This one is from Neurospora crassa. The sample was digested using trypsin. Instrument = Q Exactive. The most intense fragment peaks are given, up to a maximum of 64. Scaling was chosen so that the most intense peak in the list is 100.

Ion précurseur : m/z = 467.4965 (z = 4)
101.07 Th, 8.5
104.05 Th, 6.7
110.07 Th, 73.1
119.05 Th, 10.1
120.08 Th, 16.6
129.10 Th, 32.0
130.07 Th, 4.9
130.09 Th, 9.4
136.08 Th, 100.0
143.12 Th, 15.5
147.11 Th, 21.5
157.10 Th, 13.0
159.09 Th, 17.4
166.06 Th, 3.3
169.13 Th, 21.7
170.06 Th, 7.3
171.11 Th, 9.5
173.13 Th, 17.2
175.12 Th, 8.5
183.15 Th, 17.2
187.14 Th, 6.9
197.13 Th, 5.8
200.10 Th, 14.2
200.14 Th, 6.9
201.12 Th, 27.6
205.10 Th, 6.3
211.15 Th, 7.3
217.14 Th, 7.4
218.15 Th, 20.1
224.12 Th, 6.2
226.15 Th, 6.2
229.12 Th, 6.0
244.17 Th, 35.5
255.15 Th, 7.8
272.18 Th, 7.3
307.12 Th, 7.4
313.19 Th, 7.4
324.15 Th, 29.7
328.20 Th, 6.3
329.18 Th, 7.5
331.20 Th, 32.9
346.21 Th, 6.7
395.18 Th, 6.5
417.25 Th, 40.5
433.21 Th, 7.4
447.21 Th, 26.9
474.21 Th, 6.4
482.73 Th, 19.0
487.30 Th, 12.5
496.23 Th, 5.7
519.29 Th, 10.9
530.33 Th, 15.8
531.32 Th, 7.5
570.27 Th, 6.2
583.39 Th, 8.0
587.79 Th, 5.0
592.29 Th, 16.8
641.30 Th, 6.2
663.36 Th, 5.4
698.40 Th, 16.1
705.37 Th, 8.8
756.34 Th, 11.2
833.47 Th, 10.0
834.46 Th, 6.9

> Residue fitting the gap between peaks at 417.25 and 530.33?
That is a gap of 113.08, so it matches leucine or isoleucine (L/I) (residue mass 113.08).

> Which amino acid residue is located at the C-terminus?
Lysine (K)

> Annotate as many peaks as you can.
101.07 -> immonium Q | 110.07 -> immonium H | 129.10 -> y1-H2O | 130.09 -> y1-NH3 | 136.08 -> immonium Y | 147.11 -> y1 | 159.09 -> immonium W | 183.15 -> PL-CO internal | 200.10 -> AQ internal | 200.14 -> y2-H2O | 201.12 -> y2-NH3 | 211.15 -> PL internal | 218.15 -> y2 | 313.19 -> LAQ internal | 324.15 -> b2 | 328.20 -> y3-H2O | 329.18 -> y3-NH3 | 346.21 -> y3 | 395.18 -> b3 | 417.25 -> y4 | 433.21 -> ATPY internal | 447.21 -> b7²⁺ | 482.73 -> b8²⁺ | 496.23 -> b4 | 530.33 -> y5 | 587.79 -> b10²⁺ | 756.34 -> b6

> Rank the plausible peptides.
WHATPYHAPLYLAQAK
Conf.: almost certain, 99%

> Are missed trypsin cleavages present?
No site was missed.

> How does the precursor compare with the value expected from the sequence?
The error is -0.4 ppm relative to the theoretical m/z of 467.4967.